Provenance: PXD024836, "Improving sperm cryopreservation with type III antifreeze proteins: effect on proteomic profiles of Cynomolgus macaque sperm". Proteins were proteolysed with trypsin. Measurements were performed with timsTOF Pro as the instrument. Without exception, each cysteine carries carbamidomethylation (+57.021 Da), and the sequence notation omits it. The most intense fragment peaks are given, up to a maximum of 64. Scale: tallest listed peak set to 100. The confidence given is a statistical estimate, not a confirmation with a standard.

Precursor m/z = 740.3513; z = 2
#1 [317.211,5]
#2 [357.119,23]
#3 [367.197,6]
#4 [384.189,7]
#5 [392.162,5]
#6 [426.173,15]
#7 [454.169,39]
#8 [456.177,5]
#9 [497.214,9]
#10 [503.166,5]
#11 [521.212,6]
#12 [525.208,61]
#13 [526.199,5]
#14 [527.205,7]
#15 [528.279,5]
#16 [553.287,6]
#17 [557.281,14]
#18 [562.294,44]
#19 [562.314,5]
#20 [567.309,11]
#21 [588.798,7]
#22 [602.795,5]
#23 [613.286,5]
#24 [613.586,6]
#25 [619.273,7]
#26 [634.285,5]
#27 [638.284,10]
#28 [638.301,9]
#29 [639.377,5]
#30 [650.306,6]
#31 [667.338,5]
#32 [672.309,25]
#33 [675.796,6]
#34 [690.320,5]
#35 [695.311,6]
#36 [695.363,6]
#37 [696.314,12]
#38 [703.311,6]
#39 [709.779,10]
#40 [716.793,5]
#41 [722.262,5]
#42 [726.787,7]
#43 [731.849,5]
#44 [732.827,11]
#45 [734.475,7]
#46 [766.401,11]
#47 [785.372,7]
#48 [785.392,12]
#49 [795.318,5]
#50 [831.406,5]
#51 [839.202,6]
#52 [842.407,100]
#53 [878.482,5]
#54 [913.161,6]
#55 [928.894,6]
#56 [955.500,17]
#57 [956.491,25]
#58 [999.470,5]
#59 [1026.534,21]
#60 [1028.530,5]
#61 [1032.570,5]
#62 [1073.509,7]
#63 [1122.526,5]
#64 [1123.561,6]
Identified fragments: y(4) 557.28 | y(5) 672.31 | y(6) 785.39 | y(7) 842.41 | y(8) 955.50 | y(9) 1026.53 | y(10)^2 562.29 | b(3) 357.12 | b(4) 454.17 | b(5) 525.21 | b(6) 638.28 | b(7) 695.31 | y(6)-H2O^2 384.19 | y(10)-H2O^2 553.29 | a(5) 497.21 | internal-PALGID 567.31
Suggested sequence: (-18.01)-EMNPALGIDCLHK (prob. 75%); or something else (prob. 25%)
Neutral mass: 1478.688 Da